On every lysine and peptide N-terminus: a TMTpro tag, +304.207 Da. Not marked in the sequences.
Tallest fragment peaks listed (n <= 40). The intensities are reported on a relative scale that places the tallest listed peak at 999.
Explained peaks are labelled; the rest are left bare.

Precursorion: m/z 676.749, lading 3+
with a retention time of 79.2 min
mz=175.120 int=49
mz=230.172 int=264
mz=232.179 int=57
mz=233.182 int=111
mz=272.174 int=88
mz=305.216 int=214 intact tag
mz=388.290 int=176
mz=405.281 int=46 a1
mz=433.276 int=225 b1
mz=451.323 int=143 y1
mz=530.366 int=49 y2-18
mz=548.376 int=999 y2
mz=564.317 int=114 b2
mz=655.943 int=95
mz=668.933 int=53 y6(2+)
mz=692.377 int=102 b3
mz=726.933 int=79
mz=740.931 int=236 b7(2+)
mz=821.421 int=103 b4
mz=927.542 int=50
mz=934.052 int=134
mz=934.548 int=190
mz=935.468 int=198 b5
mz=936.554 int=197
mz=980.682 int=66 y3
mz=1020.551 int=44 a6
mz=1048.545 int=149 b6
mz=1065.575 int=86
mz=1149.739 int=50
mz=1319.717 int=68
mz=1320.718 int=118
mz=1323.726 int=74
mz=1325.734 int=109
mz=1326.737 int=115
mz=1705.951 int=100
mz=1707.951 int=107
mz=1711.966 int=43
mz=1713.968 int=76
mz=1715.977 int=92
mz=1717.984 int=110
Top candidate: QMQENLKPK
ID confidence: confident, 99%
Elemental formula: C71[13C]21H157N17[15N]6O24S
Calculated monoisotopic mass: 2027.2019 Da
Matched intensity: 51%
Cleavages seen: 8 of 8
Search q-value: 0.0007
From protein: Protein-tyrosine kinase 2-beta (Ptk2b, Q9QVP9)

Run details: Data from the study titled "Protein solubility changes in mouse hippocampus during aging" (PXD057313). Sample from Mus musculus. The sample: run type: fraction series; material: hippocampus; fraction: 8. Peptides were generated by digestion with trypsin. How were the spectra acquired? On Orbitrap Exploris 480, using HCD.